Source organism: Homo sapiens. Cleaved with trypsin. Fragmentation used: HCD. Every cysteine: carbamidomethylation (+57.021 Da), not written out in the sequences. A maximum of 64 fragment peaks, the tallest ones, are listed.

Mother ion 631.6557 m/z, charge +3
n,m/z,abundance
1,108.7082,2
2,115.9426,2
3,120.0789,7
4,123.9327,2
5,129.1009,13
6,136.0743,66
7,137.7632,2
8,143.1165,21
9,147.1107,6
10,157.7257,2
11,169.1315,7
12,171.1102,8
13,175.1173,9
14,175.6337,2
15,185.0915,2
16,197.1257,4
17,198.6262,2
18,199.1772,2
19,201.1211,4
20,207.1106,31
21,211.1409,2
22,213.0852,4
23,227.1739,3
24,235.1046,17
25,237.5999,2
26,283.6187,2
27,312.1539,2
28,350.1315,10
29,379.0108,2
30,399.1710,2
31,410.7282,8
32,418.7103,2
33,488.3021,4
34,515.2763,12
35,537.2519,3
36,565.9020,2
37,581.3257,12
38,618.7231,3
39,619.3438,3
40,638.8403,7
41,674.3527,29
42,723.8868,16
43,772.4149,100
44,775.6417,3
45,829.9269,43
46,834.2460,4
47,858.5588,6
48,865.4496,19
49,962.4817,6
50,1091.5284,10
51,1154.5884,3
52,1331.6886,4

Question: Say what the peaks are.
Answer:
mz,ion
120.0789,immonium F
136.0743,immonium Y
143.1165,internal VA-CO
169.1315,internal PV-CO
171.1102,internal VA
175.1173,y1
185.0915,internal DP-CO
197.1257,internal PV
199.1772,internal LL-CO
207.1106,a2
213.0852,internal DP
227.1739,internal LL
235.1046,b2
312.1539,internal DPV
350.1315,b3
410.7282,y6 2+
515.2763,y13 3+
581.3257,y9 2+
638.8403,y10 2+
674.3527,y11 2+
723.8868,y12 2+
772.4149,y13 2+
829.9269,y14 2+
865.4496,y15 2+

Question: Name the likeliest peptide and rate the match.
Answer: YADPVADLLDRWGVFR (99%)